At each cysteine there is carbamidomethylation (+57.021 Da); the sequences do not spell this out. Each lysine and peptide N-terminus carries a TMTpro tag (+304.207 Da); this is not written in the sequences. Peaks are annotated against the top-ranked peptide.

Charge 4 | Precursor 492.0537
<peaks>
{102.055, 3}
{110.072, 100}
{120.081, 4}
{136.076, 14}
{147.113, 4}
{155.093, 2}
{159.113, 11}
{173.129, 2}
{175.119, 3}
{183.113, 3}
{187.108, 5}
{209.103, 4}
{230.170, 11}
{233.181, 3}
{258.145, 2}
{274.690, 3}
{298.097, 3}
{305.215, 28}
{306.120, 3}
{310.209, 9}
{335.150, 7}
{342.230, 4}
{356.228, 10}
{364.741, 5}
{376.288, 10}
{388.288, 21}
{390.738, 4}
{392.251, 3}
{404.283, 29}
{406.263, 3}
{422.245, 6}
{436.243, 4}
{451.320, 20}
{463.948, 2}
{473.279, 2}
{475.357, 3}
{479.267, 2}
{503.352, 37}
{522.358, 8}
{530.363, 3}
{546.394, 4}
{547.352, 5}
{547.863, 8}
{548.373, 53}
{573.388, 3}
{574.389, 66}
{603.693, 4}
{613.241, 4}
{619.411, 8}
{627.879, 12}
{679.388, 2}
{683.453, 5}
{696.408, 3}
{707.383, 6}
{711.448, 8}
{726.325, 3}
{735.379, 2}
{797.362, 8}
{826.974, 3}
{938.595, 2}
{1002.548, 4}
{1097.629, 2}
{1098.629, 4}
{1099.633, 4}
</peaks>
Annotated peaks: immonium H at 110.07, int AH at 209.10, y2(2+) at 274.69, int HC at 298.10, tag ion at 305.22, b4(2+) at 356.23, a1 at 376.29, b1 at 404.28, b5(2+) at 436.24, y1 at 451.32, b7(3+) at 473.28, a2 at 475.36, b2 at 503.35, y2-18 at 530.36, a3 at 546.39, int NK at 547.35, y4(2+) at 547.86, y2 at 548.37, b3 at 574.39, y5(2+) at 627.88, a4 at 683.45, y6(2+) at 696.41, int CNK at 707.38, b4 at 711.45
First choice: VVAHCNKPK (secure, 99%)
Mods: only the fixed ones; Bond coverage: 7 of 8; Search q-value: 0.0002; From protein: Diacylglycerol lipase-beta (DAGLB, Q8NCG7); Species: Homo sapiens; Measured neutral mass: 1964.186 Da; Residues whose order the peaks leave open: N6-K7

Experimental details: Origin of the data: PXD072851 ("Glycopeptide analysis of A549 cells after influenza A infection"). Sample details: organism: Homo sapiens; influenza A virus; strain: A549; material: cells; fraction: F13. Digestion enzyme: trypsin. Fragmentation technique: HCD.